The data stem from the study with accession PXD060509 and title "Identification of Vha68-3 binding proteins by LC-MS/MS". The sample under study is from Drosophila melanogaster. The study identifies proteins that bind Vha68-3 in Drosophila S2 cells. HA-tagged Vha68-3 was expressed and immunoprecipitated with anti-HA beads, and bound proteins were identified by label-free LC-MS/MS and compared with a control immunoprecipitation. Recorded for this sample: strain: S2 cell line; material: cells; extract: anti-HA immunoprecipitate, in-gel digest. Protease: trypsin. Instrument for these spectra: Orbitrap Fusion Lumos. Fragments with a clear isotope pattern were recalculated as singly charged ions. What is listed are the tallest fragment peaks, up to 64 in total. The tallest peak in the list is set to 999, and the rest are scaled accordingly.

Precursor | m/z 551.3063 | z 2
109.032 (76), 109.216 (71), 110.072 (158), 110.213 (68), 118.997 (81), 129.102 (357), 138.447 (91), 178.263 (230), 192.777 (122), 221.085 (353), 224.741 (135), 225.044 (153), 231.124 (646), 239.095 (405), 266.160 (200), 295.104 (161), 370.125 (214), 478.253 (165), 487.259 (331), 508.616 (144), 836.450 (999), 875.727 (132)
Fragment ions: 836.45: y_8, 487.26: y_9^2, 266.16: b_2, 478.25: b_9^2, 129.10: y_1-H2O, 110.07: immonium H
Shortlist:
* KHPFGSTLSK	0.90
Mass error: +0.2 ppm
Explained intensity: 42%
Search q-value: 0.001
Source protein: HDC16879 (HDC16879, Q6IIV5)
Organism: Drosophila melanogaster
Precursor neutral mass: 1100.598 Da
Residues the ladder does not order: P3-S9